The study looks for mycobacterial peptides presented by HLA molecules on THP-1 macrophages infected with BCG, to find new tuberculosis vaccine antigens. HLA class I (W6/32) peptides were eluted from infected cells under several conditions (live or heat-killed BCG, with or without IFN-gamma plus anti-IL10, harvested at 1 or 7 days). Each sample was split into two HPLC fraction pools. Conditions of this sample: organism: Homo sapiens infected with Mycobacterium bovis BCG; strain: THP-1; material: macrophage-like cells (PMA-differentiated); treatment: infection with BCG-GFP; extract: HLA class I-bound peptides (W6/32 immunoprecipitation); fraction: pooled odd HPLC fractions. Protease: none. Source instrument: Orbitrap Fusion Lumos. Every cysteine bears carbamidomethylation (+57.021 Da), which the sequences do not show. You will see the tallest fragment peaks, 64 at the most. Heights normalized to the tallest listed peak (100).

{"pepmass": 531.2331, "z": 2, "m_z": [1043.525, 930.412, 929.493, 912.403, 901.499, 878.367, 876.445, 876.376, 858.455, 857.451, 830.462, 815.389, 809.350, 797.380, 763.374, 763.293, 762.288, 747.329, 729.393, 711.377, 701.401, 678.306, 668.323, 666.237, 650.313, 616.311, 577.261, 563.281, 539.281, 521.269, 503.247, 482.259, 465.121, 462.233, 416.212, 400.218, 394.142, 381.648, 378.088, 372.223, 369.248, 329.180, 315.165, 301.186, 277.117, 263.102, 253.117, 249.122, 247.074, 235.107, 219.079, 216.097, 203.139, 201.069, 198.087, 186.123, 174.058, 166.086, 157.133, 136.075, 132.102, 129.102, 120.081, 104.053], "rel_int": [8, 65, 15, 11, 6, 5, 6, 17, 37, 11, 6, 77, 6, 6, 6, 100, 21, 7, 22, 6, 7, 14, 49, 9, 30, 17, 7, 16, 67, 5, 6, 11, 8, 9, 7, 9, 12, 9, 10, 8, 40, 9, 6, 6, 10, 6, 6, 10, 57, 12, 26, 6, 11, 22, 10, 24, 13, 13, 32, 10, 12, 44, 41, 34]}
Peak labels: y1 +F at 166.09 | y2 +S at 253.12 | y4 +KT at 482.26 | y5 +G at 539.28 | y6 +E at 668.32 | y7 +F at 815.39 | y8 +D at 930.41 | b2 +MD at 247.07 | b3 +F at 394.14 | b7 at 809.35 | y2-H2O at 235.11 | y5-H2O at 521.27 | y6-H2O at 650.31 | y7-H2O at 797.38 | y8-H2O at 912.40 | b8-H2O at 878.37 | a2 at 219.08 | internal-GK at 186.12 | internal-FE-CO at 249.12 | internal-DF at 263.10 | internal-FE at 277.12 | internal-EGK at 315.17 | internal-EGKT at 416.21 | internal-FEGK at 462.23 | M immonium at 104.05 | F immonium at 120.08
Best match: MDFEGKTSF 99%
Calculated monoisotopic mass: 1060.4535 Da
Bonds covered: 7 of 8
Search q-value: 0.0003
Protein match: Sodium-coupled neutral amino acid transporter 5 (SLC38A5, Q8WUX1)
Location: 42-50
Precursor neutral mass: 1060.452 Da
Stretches of unproven order: K6-T7